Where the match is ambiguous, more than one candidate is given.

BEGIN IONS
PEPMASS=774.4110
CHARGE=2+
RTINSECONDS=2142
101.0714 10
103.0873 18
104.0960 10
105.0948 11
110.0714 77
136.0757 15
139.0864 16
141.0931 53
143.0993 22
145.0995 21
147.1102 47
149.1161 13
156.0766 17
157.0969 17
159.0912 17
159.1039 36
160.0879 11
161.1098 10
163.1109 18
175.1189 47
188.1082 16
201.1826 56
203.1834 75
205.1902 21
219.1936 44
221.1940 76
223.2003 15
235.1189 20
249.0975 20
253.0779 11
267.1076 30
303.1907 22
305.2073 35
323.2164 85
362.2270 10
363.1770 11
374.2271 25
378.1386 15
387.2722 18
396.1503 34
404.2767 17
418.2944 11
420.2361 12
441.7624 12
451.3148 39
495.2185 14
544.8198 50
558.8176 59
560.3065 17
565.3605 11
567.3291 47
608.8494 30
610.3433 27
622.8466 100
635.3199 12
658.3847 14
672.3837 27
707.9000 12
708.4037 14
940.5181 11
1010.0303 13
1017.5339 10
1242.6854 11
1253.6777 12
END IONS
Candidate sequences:
1. EHEVIMMINK[iTRAQ8plex]	highly likely
Calculated monoisotopic mass: 1546.8154 Da
Error: -5.2 ppm
Explained intensity: 15%
Bond coverage: 6 of 9
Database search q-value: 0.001
Source protein: Dystonin (C7M84_001424, A0A423TTR8)
Residues: 1517-1526
Taxon: Penaeus vannamei
Measured neutral mass: 1546.807 Da
Order taken from the database: E1-H2, M6-I8
Matched peaks: 451.3148 y1; 565.3605 y2; 940.5181 y5; 267.1076 b2; 396.1503 b3; 495.2185 b4; 249.0975 b2-H2O; 378.1386 b3-H2O; 110.0714 immonium H

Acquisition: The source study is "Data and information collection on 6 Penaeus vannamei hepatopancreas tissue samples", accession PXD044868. Organism of origin: Penaeus vannamei. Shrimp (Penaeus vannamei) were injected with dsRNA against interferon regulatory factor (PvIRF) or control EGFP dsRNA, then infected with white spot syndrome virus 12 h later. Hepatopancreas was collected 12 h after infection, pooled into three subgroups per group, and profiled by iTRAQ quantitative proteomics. Proteolysis was carried out with trypsin. The mass spectrometer was Q Exactive HF.